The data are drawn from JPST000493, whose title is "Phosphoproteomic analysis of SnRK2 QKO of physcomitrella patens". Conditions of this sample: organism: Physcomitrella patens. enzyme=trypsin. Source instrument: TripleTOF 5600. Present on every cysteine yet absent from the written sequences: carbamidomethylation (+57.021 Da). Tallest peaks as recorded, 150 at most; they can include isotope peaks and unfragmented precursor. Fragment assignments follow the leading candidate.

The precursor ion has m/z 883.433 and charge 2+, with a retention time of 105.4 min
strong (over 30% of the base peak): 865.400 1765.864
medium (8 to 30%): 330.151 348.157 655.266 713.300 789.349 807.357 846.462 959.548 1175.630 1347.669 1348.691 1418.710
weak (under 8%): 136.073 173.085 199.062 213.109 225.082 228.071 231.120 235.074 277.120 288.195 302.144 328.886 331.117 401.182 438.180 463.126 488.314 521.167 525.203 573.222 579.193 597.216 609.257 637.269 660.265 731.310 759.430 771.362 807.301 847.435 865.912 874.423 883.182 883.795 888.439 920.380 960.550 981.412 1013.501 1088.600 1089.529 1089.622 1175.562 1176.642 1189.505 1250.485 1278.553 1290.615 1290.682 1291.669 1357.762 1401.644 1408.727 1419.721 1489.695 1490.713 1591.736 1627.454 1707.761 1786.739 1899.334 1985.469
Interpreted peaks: 488.314 (y4+), 759.430 (y7+ +EAA), 846.462 (y8+ +S), 959.548 (y9+ +I), 1088.600 (y10+ +E), 1175.630 (y11+ +S), 1347.669 (y13+ +GD), 1418.710 (y14+ +A), 277.120 (b2+ +EF), 348.157 (b3+ +A), 807.301 (b8+), 920.380 (b9+ +I), 1278.553 (b13+), 1591.736 (b16+ +SLL), 330.151 (b3-H2O+), 401.182 (b4-H2O+), 573.222 (b6-H2O+), 660.265 (b7-H2O+), 1189.505 (b12-H2O+), 874.423 (precursor-H2O++), 1765.864 (precursor+), 960.550 (y9+ iso1), 1176.642 (y11+ iso1), 1419.721 (y14+ iso1)
Rank 1: EFAAGDSEISEAASLLR (confident)
Modified residues: none; Calculated monoisotopic mass: 1764.8530 Da; Neutral mass: 1764.851 Da